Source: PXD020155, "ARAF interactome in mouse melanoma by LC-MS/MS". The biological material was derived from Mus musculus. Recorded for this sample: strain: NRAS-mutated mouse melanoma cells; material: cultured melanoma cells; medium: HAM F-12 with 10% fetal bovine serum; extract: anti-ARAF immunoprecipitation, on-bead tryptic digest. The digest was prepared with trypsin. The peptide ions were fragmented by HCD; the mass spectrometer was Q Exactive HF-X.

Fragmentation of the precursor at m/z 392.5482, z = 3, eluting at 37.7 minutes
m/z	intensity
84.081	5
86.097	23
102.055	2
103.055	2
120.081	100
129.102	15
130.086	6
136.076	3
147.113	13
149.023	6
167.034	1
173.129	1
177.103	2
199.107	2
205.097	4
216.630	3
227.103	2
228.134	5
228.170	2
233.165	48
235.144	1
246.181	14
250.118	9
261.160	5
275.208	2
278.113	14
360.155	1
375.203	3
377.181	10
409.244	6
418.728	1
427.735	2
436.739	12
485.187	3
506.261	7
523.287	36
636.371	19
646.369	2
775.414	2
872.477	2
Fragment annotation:
ion	m/z
y1	147.11
y2	275.21
y5	646.37
y6	775.41
y7	872.48
y7++	436.74
b2	205.10
y1-H2O	129.10
y1-NH3	130.09
y7-H2O++	427.74
b9-H2O++	506.26
a2	177.10
internal PE-CO	199.11
internal PE	227.10
internal PEEE	485.19
immonium K-NH3	84.08
immonium L/I	86.10
immonium E	102.06
immonium F	120.08
Peptide: FGVPEEEIKK
Confidence: 99%
Modified residues: none | Calculated monoisotopic mass: 1174.6234 Da | Precursor mass error: -0.5 ppm | Matched intensity: 52% | Protein: Transcription initiation factor TFIID subunit 1 (Taf1, Q80UV9) | Taxon: Mus musculus